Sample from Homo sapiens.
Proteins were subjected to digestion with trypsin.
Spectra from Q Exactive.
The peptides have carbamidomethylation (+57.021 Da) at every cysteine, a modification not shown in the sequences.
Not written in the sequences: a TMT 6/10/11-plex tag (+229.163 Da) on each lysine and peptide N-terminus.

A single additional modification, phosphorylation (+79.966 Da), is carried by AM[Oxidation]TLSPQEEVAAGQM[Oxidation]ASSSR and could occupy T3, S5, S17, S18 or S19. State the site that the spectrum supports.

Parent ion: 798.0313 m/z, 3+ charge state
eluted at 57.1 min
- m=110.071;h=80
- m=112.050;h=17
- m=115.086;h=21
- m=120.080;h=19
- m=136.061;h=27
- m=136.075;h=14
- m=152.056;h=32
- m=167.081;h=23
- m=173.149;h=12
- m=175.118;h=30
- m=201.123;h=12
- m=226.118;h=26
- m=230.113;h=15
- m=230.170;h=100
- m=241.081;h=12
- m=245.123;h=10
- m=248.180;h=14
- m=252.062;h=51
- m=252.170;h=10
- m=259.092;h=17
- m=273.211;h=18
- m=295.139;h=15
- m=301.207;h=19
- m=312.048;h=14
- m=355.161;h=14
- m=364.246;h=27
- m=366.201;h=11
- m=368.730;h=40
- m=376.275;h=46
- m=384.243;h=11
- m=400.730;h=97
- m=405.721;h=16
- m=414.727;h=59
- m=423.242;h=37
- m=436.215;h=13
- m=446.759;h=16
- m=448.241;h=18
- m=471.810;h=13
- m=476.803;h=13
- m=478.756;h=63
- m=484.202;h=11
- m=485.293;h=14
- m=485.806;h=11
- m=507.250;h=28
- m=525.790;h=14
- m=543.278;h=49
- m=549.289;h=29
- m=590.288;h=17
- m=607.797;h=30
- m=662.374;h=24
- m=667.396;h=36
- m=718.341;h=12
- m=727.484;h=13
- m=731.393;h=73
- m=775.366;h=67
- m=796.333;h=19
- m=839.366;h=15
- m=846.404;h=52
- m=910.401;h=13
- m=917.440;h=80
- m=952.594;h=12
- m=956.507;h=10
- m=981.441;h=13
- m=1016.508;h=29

Compatible with b3 at 549.289 and b4 at 662.374: S5. Not compatible: T3. It is S5, and not S17, that fits y5 at 507.250, y8 at 839.366 and y9 at 910.401. The assignment to S5 agrees with y5 at 507.250, y8 at 839.366 and y9 at 910.401, while the assignment to S18 does not. The peptide is AM[Oxidation]TLS[Phospho]PQEEVAAGQM[Oxidation]ASSSR; the site is S5.

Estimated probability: 99%
Peak assignments: 175.118: y1, 230.170: tag ion, 245.123: y2-NH3, 273.211: a1, 301.207: b1, 384.243: b2-CH4SO, 436.215: y4, 448.241: b2, 485.293: b3-CH4SO, 507.250: y5, 549.289: b3, 590.288: y6-CH4SO, 662.374: b4, 731.393: b5-H3PO4, 775.366: y8-CH4SO, 839.366: y8, 846.404: y9-CH4SO, 910.401: y9, 917.440: y10-CH4SO, 956.507: b7-H3PO4, 981.441: y10, 1016.508: y11-CH4SO